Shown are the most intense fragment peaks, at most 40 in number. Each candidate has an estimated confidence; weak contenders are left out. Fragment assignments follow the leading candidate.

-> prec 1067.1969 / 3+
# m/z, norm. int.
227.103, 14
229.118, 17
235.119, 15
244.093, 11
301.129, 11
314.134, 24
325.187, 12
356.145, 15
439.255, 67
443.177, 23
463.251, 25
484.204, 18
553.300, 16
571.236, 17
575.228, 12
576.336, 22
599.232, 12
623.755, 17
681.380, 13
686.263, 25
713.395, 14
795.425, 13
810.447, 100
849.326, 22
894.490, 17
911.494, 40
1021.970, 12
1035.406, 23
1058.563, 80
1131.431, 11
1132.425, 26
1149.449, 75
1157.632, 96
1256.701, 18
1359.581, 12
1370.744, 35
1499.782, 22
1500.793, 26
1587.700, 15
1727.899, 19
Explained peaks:
- b3+, 314.134
- internal NPL, 325.187
- internal PEE, 356.145
- internal PLLD, 439.255
- b4+, 443.177
- y5+, 463.251
- internal PEEQ, 484.204
- b5+, 571.236
- y6+, 576.336
- internal PEEQD, 599.232
- internal PLLDLE, 681.380
- b6+, 686.263
- y7+, 713.395
- y8+, 810.447
- y9+, 911.494
Interpretation: SPEEQDFWNPLLDLENVVYTPHLGASTK (good, 90%)
Monoisotopic mass: 3198.5510 Da
Error: +5.6 ppm
Matched intensity: 40%
Backbone bonds with an ion: 9 of 27
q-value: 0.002
Measured neutral mass: 3198.569 Da

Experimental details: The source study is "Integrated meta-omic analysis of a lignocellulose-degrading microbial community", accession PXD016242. Conditions of this sample: organism: SEM1b microbial consortium (Ruminiclostridium thermocellum, Coprothermobacter proteolyticus, Methanothermobacter thermautotrophicus and others); material: cells from culture; medium: spruce cellulose medium; time: 23 h. Proteins were subjected to digestion with trypsin. The mass spectrometer used was Q Exactive, with HCD as the fragmentation method.